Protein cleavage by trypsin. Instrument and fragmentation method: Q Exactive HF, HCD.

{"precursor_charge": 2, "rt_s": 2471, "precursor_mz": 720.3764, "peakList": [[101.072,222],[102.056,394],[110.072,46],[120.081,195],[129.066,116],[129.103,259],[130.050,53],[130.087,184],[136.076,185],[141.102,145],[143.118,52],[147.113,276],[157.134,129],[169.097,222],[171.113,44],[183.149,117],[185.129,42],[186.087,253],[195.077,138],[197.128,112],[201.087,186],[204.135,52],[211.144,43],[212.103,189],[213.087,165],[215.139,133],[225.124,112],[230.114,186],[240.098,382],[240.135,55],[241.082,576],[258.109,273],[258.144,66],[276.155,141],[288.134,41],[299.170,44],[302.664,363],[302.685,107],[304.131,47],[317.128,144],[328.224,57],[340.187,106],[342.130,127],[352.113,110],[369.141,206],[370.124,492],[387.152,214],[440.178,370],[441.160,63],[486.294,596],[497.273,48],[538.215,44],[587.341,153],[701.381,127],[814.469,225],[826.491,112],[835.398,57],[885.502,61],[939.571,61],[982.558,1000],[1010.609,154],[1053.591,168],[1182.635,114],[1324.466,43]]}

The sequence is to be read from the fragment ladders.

Taking the precursor at m/z 720.3764 with its charge of 2+, we get a neutral mass of 1438.738 Da.

We read the y series from the C-terminus, starting from water plus a proton (19.018):
y1 147.113: +128.095 = K
y2 276.155: +129.042 = E
y4 486.294: +210.139 = a gap, perhaps L/I + P
y5 587.341: +101.047 = T
y6 701.381: +114.040 = N
y7 814.469: +113.088 = L/I
y8 885.502: +71.033 = A
y9 982.558: +97.056 = P
y10 1053.591: +71.033 = A
y11 1182.635: +129.044 = E
From: last y ion; to: whole peptide (MH+); difference: 257.11 = a gap, perhaps A + W, or E + Q

Beginning at a proton (1.007), read the b ions from the N-terminus:
b2 258.109: +257.102 = a gap, perhaps A + W, or E + Q
b3 387.152: +129.043 = E

Sequence with mass gaps: <gap 257.102>EAPALNT<gap 210.139>EK. I and L are not distinguished.

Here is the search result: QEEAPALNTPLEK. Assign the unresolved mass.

257.102 = QE (calculated 257.101)
210.139 = PL (calculated 210.137)
Total: 1438.730 Da calculated, 1438.738 Da from the precursor.

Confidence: 99%
Peak identities:
101.072 a1
102.056 imm. E
129.103 y1-H2O
130.087 y1-NH3
141.102 internal AP-CO
147.113 y1
157.134 internal AL-CO
169.097 internal AP
183.149 internal PL-CO
185.129 internal AL
201.087 internal EA
211.144 internal PL
230.114 a2
240.098 b2-H2O
240.135 internal APA
241.082 b2-NH3
258.109 b2
258.144 y2-H2O
276.155 y2
299.170 internal ALN
340.187 internal PLE
369.141 b3-H2O
370.124 b3-NH3
387.152 b3
440.178 b4-H2O
441.160 b4-NH3
486.294 y4
497.273 internal PALNT
538.215 b5-NH3
587.341 y5
701.381 y6
814.469 y7
835.398 b8-H2O
885.502 y8
982.558 y9
1053.591 y10
1182.635 y11